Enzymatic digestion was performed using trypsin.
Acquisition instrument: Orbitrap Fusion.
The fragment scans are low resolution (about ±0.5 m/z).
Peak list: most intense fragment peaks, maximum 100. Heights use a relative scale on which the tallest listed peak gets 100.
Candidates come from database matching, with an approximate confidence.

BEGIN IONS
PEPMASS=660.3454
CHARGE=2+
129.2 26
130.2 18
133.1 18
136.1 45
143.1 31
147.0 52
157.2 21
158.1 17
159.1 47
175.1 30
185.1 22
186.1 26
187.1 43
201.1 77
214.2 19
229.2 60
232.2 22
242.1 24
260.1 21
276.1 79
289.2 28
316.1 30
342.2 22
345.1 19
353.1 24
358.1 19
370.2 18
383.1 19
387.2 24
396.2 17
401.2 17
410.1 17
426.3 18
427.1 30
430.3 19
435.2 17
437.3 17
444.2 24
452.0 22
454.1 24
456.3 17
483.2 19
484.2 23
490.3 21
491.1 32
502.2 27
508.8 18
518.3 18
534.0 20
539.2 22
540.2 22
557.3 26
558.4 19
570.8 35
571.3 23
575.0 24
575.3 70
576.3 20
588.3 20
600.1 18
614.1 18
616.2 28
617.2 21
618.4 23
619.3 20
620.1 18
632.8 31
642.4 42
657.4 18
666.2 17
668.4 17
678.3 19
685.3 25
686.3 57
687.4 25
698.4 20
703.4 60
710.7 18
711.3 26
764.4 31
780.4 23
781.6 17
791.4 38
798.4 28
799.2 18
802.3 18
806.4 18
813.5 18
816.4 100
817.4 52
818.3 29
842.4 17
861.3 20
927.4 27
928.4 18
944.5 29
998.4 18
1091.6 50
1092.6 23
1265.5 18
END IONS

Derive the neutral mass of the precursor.
Take the m/z, subtract 1.00728, multiply what remains by 2, and you get 1318.676 Da.

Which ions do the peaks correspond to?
{"y(1) +K": 147.0, "y(2) +I": 260.1, "y(4) +EE": 518.3, "y(5) +G": 575.3, "y(6) +Q": 703.4, "y(7) +I": 816.4, "y(8) +Q": 944.5, "y(9) +F": 1091.6, "b(2) +VE": 229.2, "b(7)": 802.3, "y(5)-18": 557.3, "y(7)-18": 798.4, "y(8)-17": 927.4, "b(3)-18": 358.1, "a(2)": 201.1, "y(5) isotope": 576.3, "y(7) isotope": 817.4, "y(8)-17 isotope": 928.4, "y(9) isotope": 1092.6}

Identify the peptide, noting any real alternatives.
VEFQIQGEEIK [0.99]

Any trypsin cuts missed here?
Zero.

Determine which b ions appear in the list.
b2 and b7.